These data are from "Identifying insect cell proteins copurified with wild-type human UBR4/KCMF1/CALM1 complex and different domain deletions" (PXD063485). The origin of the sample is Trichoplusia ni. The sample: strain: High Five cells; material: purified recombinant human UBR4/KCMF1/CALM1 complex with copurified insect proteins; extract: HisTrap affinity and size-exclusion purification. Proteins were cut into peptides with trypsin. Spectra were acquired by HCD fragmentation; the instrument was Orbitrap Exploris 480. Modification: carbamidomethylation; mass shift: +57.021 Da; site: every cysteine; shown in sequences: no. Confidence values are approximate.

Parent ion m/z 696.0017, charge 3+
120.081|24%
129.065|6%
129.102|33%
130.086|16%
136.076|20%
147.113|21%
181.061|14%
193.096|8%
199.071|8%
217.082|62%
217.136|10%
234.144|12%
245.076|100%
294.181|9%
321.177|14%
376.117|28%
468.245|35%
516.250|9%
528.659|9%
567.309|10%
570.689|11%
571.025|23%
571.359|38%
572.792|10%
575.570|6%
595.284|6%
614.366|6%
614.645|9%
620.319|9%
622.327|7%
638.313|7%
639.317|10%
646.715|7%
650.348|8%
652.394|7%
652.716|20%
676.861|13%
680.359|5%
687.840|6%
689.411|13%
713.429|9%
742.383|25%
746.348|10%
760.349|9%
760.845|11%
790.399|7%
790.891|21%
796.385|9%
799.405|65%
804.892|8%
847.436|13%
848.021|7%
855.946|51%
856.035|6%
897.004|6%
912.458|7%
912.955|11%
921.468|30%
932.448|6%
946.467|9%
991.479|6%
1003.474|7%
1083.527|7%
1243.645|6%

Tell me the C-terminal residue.
Lysine (K).

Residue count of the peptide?
Residues: 18.

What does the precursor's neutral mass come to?
2084.983 Da, i.e. (m/z − 1.00728) × 3.

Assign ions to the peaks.
b2 at 245.076, y14^2 at 799.405, a2 at 217.082, y15^2 at 855.946, y4 at 468.245, y1-H2O at 129.102, y16^2 at 921.468, b3 at 376.117, y13^2 at 742.383, Imm-F at 120.081, y14-NH3^2 at 790.891, y1 at 147.113, y1-NH3 at 130.086, y3 at 321.177, y15-NH3^2 at 847.436, y12^2 at 676.861, y2 at 234.144, b13^2 iso1 at 760.845, y16-NH3^2 at 912.955, y5 at 567.309, y9 at 946.467, b13^2 at 760.349, y16^3 at 614.645, y11^2 at 620.319, y10 at 1083.527, b8 at 1003.474, y14-H2O^2 at 790.399, y16-H2O^2 at 912.458, internal-GA at 129.065

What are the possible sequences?
DEMLNMIRHGANHVFSSK 99%